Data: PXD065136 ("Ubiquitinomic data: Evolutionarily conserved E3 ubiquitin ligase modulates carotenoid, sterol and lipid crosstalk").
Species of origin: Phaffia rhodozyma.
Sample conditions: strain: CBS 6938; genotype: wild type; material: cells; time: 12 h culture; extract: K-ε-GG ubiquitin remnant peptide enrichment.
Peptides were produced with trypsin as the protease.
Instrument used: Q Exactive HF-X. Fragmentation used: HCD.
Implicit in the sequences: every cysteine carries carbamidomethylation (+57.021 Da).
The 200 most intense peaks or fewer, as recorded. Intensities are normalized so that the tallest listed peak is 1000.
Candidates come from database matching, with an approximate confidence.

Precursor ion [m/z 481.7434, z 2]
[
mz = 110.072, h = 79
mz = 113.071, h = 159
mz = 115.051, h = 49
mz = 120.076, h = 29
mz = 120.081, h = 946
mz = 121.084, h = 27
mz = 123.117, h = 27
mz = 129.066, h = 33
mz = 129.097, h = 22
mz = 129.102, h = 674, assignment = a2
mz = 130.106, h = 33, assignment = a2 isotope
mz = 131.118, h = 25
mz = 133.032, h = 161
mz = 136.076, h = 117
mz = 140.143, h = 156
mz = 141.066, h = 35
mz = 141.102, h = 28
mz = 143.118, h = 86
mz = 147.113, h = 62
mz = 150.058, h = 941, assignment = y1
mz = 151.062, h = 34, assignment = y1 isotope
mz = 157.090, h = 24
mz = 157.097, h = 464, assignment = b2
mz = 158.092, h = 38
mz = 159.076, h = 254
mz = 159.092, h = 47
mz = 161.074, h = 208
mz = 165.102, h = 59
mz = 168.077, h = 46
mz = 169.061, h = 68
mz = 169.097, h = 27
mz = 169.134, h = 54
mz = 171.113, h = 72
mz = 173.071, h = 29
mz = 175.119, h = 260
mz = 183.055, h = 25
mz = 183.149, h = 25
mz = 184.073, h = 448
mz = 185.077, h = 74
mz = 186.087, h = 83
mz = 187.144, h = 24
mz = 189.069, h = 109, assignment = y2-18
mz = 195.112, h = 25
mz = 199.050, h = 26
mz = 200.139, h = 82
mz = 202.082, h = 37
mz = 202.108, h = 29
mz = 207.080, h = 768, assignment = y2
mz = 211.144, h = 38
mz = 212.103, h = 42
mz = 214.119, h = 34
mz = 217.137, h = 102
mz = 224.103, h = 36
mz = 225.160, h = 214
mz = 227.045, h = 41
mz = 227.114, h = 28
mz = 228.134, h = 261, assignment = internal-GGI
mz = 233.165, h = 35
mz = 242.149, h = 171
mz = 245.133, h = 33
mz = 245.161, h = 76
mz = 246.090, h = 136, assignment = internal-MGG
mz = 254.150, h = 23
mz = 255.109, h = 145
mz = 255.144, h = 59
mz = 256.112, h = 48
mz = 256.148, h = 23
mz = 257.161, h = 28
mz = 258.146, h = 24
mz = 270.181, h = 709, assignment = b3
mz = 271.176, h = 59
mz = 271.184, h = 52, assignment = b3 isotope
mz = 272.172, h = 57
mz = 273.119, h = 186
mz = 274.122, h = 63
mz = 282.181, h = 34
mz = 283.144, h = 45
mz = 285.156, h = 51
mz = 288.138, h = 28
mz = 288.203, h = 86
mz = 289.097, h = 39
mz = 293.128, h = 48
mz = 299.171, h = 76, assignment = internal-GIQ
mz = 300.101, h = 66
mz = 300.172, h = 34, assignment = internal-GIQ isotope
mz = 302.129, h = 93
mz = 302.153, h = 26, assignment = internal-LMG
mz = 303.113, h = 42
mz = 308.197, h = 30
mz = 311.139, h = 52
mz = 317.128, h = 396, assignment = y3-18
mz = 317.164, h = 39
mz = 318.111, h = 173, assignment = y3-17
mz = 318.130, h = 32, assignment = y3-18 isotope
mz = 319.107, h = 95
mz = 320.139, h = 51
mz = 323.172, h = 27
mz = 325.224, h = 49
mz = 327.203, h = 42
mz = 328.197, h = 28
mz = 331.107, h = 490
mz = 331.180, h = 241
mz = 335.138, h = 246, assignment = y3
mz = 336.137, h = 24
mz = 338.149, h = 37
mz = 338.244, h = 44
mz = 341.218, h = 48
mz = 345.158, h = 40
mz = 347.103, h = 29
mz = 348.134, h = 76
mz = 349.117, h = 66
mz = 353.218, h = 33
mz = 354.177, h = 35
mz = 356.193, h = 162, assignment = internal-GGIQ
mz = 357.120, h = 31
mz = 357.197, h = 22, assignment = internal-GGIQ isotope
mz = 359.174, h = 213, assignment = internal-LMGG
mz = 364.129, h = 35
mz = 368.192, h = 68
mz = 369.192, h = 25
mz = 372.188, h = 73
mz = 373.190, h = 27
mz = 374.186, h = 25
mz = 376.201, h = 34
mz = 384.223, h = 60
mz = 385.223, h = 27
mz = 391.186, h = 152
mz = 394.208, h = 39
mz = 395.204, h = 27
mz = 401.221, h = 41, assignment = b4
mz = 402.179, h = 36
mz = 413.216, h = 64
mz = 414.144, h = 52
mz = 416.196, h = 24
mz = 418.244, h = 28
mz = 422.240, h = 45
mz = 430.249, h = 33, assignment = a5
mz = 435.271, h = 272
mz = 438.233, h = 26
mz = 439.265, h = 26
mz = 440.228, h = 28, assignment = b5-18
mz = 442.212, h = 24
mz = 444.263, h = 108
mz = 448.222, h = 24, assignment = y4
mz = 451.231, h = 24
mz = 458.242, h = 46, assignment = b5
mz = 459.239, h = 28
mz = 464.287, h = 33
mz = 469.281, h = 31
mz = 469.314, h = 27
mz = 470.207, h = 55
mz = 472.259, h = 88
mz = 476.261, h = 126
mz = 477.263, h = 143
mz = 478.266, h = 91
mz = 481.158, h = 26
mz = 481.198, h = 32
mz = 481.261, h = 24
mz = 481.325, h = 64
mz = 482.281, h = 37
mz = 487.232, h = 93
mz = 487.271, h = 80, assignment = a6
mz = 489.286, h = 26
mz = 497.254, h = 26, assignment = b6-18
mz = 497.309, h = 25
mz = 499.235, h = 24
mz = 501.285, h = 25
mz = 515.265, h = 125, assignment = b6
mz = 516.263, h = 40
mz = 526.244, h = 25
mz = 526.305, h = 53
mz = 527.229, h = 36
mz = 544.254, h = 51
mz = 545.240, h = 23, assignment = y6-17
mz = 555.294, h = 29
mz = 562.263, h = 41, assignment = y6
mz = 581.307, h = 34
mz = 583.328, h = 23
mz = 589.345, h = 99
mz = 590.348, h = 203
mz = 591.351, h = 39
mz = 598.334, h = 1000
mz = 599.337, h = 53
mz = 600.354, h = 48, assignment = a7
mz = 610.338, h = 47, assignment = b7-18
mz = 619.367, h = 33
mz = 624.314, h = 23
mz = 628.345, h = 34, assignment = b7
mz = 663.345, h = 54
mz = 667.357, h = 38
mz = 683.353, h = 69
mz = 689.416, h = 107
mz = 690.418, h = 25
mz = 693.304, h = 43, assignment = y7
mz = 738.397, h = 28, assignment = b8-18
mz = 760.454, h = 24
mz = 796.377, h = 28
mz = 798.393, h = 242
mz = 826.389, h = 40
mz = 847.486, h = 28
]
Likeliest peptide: GVLMGGIQGM
Confidence in the match: firm, 99%
Modifications: none; Precursor mass error: -0.3 ppm; Matched intensity: 33%; Cleavages seen: 8 of 9; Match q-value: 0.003; From protein: Ketol-acid reductoisomerase, mitochondrial (A0A0F7SK34); Location: 263-272; Protein's organism: Phaffia rhodozyma; Termini: one end was not made by the enzyme; Residues the ladder does not order: G1-V2